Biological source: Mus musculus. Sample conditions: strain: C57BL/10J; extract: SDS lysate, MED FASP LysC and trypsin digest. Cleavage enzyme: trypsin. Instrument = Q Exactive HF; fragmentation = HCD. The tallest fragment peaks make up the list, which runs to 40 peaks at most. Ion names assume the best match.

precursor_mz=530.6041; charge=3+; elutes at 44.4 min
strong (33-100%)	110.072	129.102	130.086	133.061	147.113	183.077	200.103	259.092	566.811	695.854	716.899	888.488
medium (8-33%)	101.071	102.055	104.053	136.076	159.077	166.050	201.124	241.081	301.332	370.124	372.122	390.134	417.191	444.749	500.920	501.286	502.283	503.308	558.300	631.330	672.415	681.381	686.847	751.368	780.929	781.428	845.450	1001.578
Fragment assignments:
* 101.071 = imm Q
* 102.055 = imm E
* 104.053 = imm M
* 129.102 = y1-H2O
* 130.086 = y1-NH3
* 147.113 = y1
* 183.077 = b2-NH3
* 200.103 = b2
* 201.124 = IS internal
* 241.081 = EE-H2O internal
* 259.092 = EE internal
* 372.122 = EEM-H2O internal
* 390.134 = EEM internal
* 444.749 = y7^2
* 501.286 = y8^2
* 558.300 = y9-NH3^2
* 566.811 = y9^2
* 631.330 = y10^2
* 672.415 = y5
* 686.847 = y11-H2O^2
* 695.854 = y11^2
* 751.368 = y12-NH3^2
* 888.488 = y7
* 1001.578 = y8
Ranked matches:
1. AQEEMISELRQQK, probability 99%
Chemical formula: C65H112N20O24S | Intensity explained: 69% | Backbone bonds with an ion: 7 of 12 | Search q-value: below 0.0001 | Neutral mass: 1588.790 Da